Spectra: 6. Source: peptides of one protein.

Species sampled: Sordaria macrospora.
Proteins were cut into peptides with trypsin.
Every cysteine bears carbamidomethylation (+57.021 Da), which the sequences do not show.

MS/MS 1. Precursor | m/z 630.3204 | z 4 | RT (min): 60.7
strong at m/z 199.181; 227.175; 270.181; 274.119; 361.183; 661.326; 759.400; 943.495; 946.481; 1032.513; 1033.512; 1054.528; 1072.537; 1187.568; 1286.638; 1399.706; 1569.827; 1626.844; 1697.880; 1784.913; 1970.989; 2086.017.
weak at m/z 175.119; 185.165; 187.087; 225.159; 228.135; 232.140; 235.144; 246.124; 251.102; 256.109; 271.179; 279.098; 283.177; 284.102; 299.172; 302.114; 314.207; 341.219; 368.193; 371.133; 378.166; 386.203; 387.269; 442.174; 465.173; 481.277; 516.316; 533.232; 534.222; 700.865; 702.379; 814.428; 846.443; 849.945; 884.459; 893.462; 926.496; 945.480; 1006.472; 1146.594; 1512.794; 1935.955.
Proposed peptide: GLVYDWSAGGLLVDEPGKKGDEGR (high, 99%)
Peak annotations: y9 (943.50), y12 (1286.64), y11 (1187.57), y13 (1399.71), y16 (1626.84), y18 (1784.91), y17 (1697.88), y10 (1072.54), internal-LL-CO (199.18), y10-H2O (1054.53), y15 (1569.83), y3 (361.18), internal-WS (274.12), y20 (2086.02), y19 (1970.99), internal-LL (227.18), b3 (270.18), y6 (661.33), y5 (533.23), internal-WS-CO (246.12), y2 (232.14), internal-YD (279.10), y14 (1512.79), internal-VYD (378.17), internal-DW (302.11), y1 (175.12), internal-PGK (283.18), y8 (846.44), internal-GGL (228.14), b10 (1006.47), internal-YD-CO (251.10), internal-GGLL (341.22), internal-YDW (465.17), internal-WS-H2O (256.11), internal-AGGL (299.17)

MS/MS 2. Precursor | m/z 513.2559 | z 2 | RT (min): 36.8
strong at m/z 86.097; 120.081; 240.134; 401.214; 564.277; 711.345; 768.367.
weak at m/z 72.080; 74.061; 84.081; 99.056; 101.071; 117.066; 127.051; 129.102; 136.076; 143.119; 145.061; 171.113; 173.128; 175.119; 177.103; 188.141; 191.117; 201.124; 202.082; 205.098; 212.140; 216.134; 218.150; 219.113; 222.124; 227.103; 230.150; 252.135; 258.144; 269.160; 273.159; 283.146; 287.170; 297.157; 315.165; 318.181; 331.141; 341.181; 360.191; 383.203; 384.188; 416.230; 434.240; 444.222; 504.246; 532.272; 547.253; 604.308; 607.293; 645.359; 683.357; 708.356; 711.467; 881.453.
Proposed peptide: GSLGFYPER (high, 99%)
Peak annotations: imm. L/I (86.10), y6 (768.37), y4 (564.28), y3 (401.21), y5 (711.35), imm. F (120.08), b3-H2O (240.13), y1 (175.12), y3-NH3 (384.19), internal-SL-CO (173.13), y7 (881.45), b2 (145.06), imm. Y (136.08), a2 (117.07), internal-LG (171.11), b4 (315.17), internal-SL (201.12), internal-LGF (318.18), b3 (258.14), b4-H2O (297.16), internal-GF (205.10), y3-H2O (383.20), b2-H2O (127.05), y4-NH3 (547.25), internal-PE (227.10), internal-GF-CO (177.10), a4 (287.17), b5-H2O (444.22), internal-LG-CO (143.12), a3 (230.15), precursor-H2O++ (504.25)

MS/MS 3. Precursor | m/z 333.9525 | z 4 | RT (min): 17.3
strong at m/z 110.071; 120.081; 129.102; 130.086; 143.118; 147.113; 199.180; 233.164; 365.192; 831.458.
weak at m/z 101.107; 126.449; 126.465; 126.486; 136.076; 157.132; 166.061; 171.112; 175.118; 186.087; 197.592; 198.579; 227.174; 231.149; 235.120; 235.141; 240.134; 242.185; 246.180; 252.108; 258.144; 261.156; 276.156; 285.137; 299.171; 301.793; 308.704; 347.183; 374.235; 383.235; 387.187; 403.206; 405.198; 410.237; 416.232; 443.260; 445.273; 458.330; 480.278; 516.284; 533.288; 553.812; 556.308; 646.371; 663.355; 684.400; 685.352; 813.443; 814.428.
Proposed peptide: LLFKGQLKEEK (high, 99%)
Peak annotations: y1-H2O (129.10), imm. F (120.08), y7 (831.46), a2 (199.18), y1 (147.11), y1-NH3 (130.09), y2-H2O (258.14), y4 (533.29), y3-H2O (387.19), internal-GQ (186.09), y9++ (553.81), y7-H2O (813.44), y5 (646.37), y8++ (480.28), y2 (276.16), internal-GQL (299.17), y7-NH3 (814.43), y7++ (416.23), y3 (405.20), b2 (227.17), internal-LK (242.19), imm. K (101.11)

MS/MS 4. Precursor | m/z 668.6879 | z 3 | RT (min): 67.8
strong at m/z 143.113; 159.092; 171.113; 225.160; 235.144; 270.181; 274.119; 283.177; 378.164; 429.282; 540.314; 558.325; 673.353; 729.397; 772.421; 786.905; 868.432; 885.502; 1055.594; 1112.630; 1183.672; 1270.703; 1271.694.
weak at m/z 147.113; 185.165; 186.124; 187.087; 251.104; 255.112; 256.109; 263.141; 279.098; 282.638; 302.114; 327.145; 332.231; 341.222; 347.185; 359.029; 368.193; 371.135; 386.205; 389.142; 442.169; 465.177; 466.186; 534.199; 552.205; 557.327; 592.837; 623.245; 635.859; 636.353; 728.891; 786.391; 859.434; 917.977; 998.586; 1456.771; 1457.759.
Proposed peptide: GLVYDWSAGGLLVDEPGKK (high, 99%)
Peak annotations: y4 (429.28), y11 (1112.63), b2 (171.11), y8 (885.50), y7 (772.42), imm. W (159.09), y12 (1183.67), y6 (673.35), b3 (270.18), y13 (1270.70), y5 (558.33), internal-VY-CO (235.14), internal-PGK (283.18), internal-WS (274.12), internal-VYD (378.16), y5-H2O (540.31), y9 (998.59), internal-DW (302.11), internal-YD (279.10), internal-YDW (465.18), y14++ (728.89), y1 (147.11), y16-NH3++ (859.43), internal-VY (263.14), y14 (1456.77), y3 (332.23), internal-YDWS (552.21), internal-GK (186.12), internal-YD-CO (251.10), y13++ (635.86), internal-WS-H2O (256.11)

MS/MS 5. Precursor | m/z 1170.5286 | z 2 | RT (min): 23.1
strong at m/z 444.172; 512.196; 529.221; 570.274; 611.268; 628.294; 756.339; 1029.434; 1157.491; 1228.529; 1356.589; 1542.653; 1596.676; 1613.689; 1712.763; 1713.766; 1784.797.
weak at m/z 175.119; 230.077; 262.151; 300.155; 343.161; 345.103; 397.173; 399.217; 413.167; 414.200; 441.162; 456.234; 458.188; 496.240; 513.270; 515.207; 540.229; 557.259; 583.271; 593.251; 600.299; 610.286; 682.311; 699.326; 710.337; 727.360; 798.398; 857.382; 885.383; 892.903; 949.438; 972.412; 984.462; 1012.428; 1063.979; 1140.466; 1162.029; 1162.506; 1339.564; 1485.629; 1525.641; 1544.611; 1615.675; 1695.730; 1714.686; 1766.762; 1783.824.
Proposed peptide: VDNDLAVAGEQAQGSEGEGGGHSR (high, 99%)
Peak annotations: y17 (1613.69), y16 (1542.65), y11 (1029.43), y13 (1228.53), y18 13C (1713.77), b6 (628.29), y8 (756.34), y6 (570.27), y18 (1712.76), y14 (1356.59), y12 (1157.49), b6-NH3 (611.27), b4 (444.17), y17-NH3 (1596.68), b7-NH3 (710.34), y14-NH3 (1339.56), y15 (1485.63), y9 (885.38), y12-NH3 (1140.47), internal-DND (345.10), b7 (727.36), y2 (262.15), internal-DNDL (458.19), y10 (972.41), b5 (557.26), internal-NDL (343.16), internal-NDLA (414.20), y1 (175.12), a6 (600.30), internal-DLA (300.16), internal-DN (230.08), b8 (798.40), b6-H2O (610.29), b5-NH3 (540.23), y18-NH3 (1695.73), y4 (456.23), y19-NH3 (1766.76), b10 (984.46)

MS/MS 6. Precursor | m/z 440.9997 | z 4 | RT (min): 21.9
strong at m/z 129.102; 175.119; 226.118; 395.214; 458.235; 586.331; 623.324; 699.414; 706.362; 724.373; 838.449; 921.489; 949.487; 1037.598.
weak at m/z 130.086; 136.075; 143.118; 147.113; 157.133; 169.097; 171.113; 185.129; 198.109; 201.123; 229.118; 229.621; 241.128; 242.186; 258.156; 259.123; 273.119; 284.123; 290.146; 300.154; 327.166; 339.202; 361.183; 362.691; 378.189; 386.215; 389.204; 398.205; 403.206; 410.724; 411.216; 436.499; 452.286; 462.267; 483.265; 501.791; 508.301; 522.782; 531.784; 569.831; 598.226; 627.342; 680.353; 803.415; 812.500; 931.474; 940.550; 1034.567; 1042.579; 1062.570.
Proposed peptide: TRHIDTPQLLKPADR (high, 99%)
Peak annotations: y4 (458.24), b8 (949.49), b5 (623.32), y5 (586.33), b3 (395.21), y1 (175.12), b6 (724.37), internal-PQ (226.12), a8 (921.49), y6 (699.41), b6-H2O (706.36), y7 (812.50), y4++ (229.62), y3 (361.18), b8-H2O (931.47), b2 (258.16), b9 (1062.57), internal-PQL (339.20), b4 (508.30), b7++ (411.22), b7-H2O (803.42), b9++ (531.78), b6++ (362.69), a9 (1034.57), b2-NH3 (241.13), y11++ (627.34), y10++ (569.83), internal-PAD (284.12), y8 (940.55), y2 (290.15), internal-LK (242.19), internal-ID (229.12), internal-TPQ (327.17), y8-NH3++ (462.27), internal-PQLL (452.29), b3-NH3 (378.19), internal-ID-CO (201.12), internal-PA (169.10), b3++ (198.11), y2-NH3 (273.12), b9-H2O++ (522.78), precursor-H2O++++ (436.50)

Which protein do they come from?
Beta-lactamase-related domain-containing protein (SMACR_00017, A0A8S8ZJY4).

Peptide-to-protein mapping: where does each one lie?
GSLGFYPER (332-340), VDNDLAVAGEQAQGSEGEGGGHSR (360-383), TRHIDTPQLLKPADR (384-398), LLFKGQLKEEK (435-445), GLVYDWSAGGLLVDEPGKK (472-490), GLVYDWSAGGLLVDEPGKKGDEGR (472-495).

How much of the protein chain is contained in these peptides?
83 out of 554 residues (15%).